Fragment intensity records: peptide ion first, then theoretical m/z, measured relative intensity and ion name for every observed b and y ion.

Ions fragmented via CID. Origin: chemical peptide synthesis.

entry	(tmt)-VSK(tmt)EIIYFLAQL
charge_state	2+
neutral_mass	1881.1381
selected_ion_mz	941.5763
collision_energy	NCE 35
444.2816 20 = y4
564.8733 90 = b6^2
646.4049 240 = b7^2
719.9391 610 = b8^2
754.4134 20 = y6
776.4812 820 = b9^2
777.4606 140 = y11^2
811.9998 810 = b10^2
867.4974 40 = y7
876.0290 1000 = b11^2
1015.6552 40 = b5
1128.7393 80 = b6
1291.8026 70 = b7
1438.8710 30 = b8
1551.9551 30 = b9
1622.9922 30 = b10

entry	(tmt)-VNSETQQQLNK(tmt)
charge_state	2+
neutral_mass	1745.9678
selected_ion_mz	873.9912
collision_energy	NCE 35
329.2386 407 = b1
376.2757 704 = y1
430.2636 37 = y5^2
443.2816 333 = b2
490.3187 667 = y2
530.3136 296 = b3
603.4027 741 = y3
652.8540 37 = y9^2
659.3562 889 = b4
731.4613 815 = y4
760.4039 556 = b5
859.5199 481 = y5
888.4624 481 = b6
987.5784 444 = y6
1016.5210 667 = b7
1088.6261 1000 = y7
1144.5796 741 = b8
1217.6687 259 = y8
1257.6637 519 = b9
1304.7008 444 = y9
1371.7065 556 = b10
1418.7437 889 = y10

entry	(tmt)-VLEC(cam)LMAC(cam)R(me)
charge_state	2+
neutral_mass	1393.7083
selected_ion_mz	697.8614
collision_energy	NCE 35
276.1251 10 = y4^2
329.2386 630 = b1
332.6671 60 = y5^2
349.1653 40 = y2
412.6824 30 = y6^2
420.2024 100 = y3
442.3227 320 = b2
477.2037 30 = y7^2
533.7457 50 = y8^2
551.2429 180 = y4
571.3653 530 = b3
664.3269 240 = y5
731.3959 240 = b4
824.3575 540 = y6
844.4800 500 = b5
953.4001 490 = y7
975.5204 540 = b6
1046.5576 440 = b7
1066.4843 1000 = y8
1206.5883 270 = b8

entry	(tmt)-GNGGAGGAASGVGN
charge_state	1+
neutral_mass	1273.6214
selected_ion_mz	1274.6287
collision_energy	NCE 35
401.2346 50 = b2
458.2561 20 = b3
515.2775 80 = b4
586.3146 150 = b5
643.3361 120 = b6
700.3575 250 = b7
771.3947 370 = b8
842.4318 490 = b9
874.4013 20 = y12
929.4638 320 = b10
986.4853 380 = b11
988.4443 30 = y13
1085.5537 1000 = b12
1142.5752 460 = b13

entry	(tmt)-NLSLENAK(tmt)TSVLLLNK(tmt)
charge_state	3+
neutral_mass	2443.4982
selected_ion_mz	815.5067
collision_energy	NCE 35
344.2131 150 = b1
376.2757 280 = y1
415.2891 20 = y5^2
457.2972 120 = b2
464.8233 10 = y6^2
490.3187 360 = y2
544.3292 110 = b3
558.8631 30 = y8^2
603.4027 480 = y3
657.4133 130 = b4
664.9006 460 = b8^2
715.4244 330 = b9^2
716.4868 500 = y4
737.4921 210 = y9^2
758.9404 430 = b10^2
773.0106 280 = y10^2
786.4559 380 = b5
808.4746 110 = b11^2
829.5709 470 = y5
865.0167 550 = b12^2
894.5534 190 = y12^2
900.4988 170 = b6
921.5587 1000 = b13^2
928.6393 200 = y6
951.0954 110 = y13^2
971.5359 110 = b7
978.1007 400 = b14^2
994.6115 550 = y14^2
1015.6713 240 = y7
1035.1222 220 = b15^2
1051.1534 290 = y15^2
1116.7190 180 = y8
1328.7938 20 = b8
1429.8416 20 = b9
1473.9769 100 = y9
1729.0260 10 = b12
1842.1101 10 = b13

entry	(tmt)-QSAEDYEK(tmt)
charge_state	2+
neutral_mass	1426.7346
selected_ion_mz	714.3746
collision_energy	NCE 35
358.2288 210 = b1
376.2757 270 = y1
445.2608 120 = b2
505.3183 90 = y2
516.2979 110 = b3
645.3405 210 = b4
668.3817 1000 = y3
760.3675 1000 = b5
783.4086 210 = y4
912.4512 110 = y5
923.4308 80 = b6
983.4883 120 = y6
1052.4734 210 = b7
1070.5204 360 = y7

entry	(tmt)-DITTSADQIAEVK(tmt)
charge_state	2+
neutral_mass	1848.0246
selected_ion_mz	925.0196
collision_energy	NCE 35
345.1971 560 = b1
376.2757 700 = y1
458.2812 380 = b2
475.3441 580 = y2
516.3004 10 = y7^2
559.3289 350 = b3
595.3349 20 = y9^2
604.3867 430 = y3
645.8588 140 = y10^2
660.3766 270 = b4
675.4238 680 = y4
747.4086 320 = b5
788.5079 300 = y5
818.4457 250 = b6
933.4727 1000 = b7
1031.5934 400 = y7
1061.5312 480 = b8
1102.6306 310 = y8
1174.6154 560 = b9
1189.6626 460 = y9
1245.6525 360 = b10
1290.7102 460 = y10
1374.6949 680 = b11
1391.7579 510 = y11
1473.7634 520 = b12
1504.8420 270 = y12